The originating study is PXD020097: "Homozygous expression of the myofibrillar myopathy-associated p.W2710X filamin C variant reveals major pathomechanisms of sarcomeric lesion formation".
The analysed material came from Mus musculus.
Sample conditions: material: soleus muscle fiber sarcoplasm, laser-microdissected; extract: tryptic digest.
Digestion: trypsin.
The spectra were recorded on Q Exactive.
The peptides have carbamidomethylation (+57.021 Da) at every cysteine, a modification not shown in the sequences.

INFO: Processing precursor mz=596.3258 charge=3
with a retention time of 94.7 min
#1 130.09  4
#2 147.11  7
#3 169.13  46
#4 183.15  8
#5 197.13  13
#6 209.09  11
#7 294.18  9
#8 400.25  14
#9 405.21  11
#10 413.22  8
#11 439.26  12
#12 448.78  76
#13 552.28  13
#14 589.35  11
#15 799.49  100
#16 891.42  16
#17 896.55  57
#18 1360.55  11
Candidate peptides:
#1 EPPVFSSFPPIVETLK: 90%
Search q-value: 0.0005
From protein: Titin (Ttn, A2ASS6)
Precursor neutral mass: 1785.956 Da
Stretches of unproven order: E1-F8, P10-I11, V12-L15
Peaks accounted for: y(1)-NH3 (130.09) | y(1) (147.11) | internal PV-CO (169.13) | internal PV (197.13) | b(2)-H2O (209.09) | internal PPV (294.18) | y(7)(2+) (400.25) | b(4)-H2O (405.21) | internal PIVE (439.26) | y(8)(2+) (448.78) | b(5)-H2O (552.28) | y(5) (589.35) | y(7) (799.49) | b(8) (891.42) | y(8) (896.55)